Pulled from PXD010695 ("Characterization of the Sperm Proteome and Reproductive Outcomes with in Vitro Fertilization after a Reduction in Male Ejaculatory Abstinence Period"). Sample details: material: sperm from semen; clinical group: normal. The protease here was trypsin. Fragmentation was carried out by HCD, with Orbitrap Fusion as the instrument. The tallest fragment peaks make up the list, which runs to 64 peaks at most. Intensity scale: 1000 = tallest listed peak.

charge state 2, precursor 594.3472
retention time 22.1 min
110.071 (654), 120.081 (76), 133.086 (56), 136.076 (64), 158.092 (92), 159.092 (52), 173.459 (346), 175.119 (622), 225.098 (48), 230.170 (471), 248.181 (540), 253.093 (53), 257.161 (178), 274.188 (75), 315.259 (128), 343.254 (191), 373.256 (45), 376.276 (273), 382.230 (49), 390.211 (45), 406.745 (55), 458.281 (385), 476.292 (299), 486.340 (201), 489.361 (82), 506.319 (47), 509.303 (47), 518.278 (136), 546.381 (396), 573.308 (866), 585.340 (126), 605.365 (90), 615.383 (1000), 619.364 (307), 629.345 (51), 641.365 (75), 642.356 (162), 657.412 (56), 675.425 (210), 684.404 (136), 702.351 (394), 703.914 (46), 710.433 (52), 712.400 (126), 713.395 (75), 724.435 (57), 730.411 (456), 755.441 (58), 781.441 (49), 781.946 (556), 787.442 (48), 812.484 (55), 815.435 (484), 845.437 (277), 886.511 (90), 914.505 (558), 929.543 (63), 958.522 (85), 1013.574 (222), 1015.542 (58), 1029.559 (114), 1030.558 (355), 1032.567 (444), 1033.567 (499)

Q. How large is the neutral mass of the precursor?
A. Subtract 1.00728 from the m/z and multiply the result by 2: 1186.680 Da.

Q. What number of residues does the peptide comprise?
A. Length: 8 residues.

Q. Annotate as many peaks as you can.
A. 175.119 is y1 +R, 274.188 is y2 +V, 373.256 is y3 +V, 486.340 is y4 +L, 615.383 is y5 +E, 730.411 is y6 +N[Deamidated], 845.437 is y7 +D, 343.254 is b1 +[TMT6plex]-I, 458.281 is b2 +D, 573.308 is b3 +N[Deamidated], 702.351 is b4 +E, 815.435 is b5 +L, 914.505 is b6 +V, 1013.574 is b7 +V, 158.092 is y1-NH3, 257.161 is y2-NH3, 712.400 is y6-H2O, 315.259 is a1, 787.442 is a5, 886.511 is a6, 585.340 is prec-H2O^2, 230.170 is cleaved tag

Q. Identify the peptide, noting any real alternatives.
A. [TMT6plex]-IDN[Deamidated]ELVVR (prob. 99%)

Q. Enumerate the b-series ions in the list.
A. b1, b2, b3, b4, b5, b6 and b7.

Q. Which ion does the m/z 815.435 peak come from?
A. mz=815.435; ion=b5; description=the first 5 residues (IDNEL), charge 1+

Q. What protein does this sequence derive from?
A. NADH-cytochrome b5 reductase 2 (CYB5R2, Q6BCY4), residues 60 to 67.

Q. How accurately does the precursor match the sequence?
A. A theoretical m/z of 594.3453 puts the error at +3.2 ppm.